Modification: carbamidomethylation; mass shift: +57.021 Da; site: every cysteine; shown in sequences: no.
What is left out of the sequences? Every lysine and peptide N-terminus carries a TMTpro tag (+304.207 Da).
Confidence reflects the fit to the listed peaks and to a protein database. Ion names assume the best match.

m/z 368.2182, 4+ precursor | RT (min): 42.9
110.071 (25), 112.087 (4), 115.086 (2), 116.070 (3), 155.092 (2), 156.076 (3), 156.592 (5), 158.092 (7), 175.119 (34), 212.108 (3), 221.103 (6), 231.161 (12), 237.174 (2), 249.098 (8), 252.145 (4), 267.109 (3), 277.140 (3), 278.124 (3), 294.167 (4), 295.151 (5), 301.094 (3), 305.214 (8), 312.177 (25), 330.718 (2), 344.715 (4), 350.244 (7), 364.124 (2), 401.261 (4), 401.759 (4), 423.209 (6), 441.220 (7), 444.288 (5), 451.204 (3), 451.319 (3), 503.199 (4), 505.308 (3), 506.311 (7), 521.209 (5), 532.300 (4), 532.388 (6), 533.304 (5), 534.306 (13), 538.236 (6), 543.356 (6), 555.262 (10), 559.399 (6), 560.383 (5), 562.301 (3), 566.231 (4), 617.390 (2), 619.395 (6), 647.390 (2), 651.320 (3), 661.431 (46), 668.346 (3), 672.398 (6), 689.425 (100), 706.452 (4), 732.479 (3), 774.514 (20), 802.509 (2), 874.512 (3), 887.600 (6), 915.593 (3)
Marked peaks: y1 175.119, y2 312.177, y2^2 156.592, y3 441.220, y4 555.262, y5 668.346, b1^2 231.161, b2 560.383, b3 689.425, b4 802.509, b4^2 401.759, b5 915.593, y1-NH3 158.092, y2-H2O 294.167, y2-NH3 295.151, y3-H2O 423.209, y3-H2O^2 212.108, y4-NH3 538.236, y5-NH3 651.320, b2-NH3 543.356, b3-NH3 672.398, b6-H2O^2 506.311, a2 532.388, a3 661.431, a4 774.514, a5 887.600, EH-H2O internal 249.098, EH internal 267.109, imm H 110.071, imm R-NH3 112.087, whole tag 305.214
Rank 1: RVEILNEHR (confidence 99%)
Modified residues: only the fixed ones
Formula: C57[13C]7H109N19[15N]2O18
Calculated monoisotopic mass: 1468.8435 Da
Precursor error: +0.1 ppm
Explained intensity: 75%
Backbone bonds with an ion: 8 of 8
From protein: Structural maintenance of chromosomes protein 4 (Smc4, Q8CG47)
Protein positions: 271-279

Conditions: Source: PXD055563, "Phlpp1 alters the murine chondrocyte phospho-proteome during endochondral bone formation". This sample is of Mus musculus origin. Recorded for this sample: material: chondrocytes; extract: total protein (unenriched); fraction: 12. The digest was prepared with trypsin. Measurements were performed with Orbitrap Fusion Lumos as the instrument.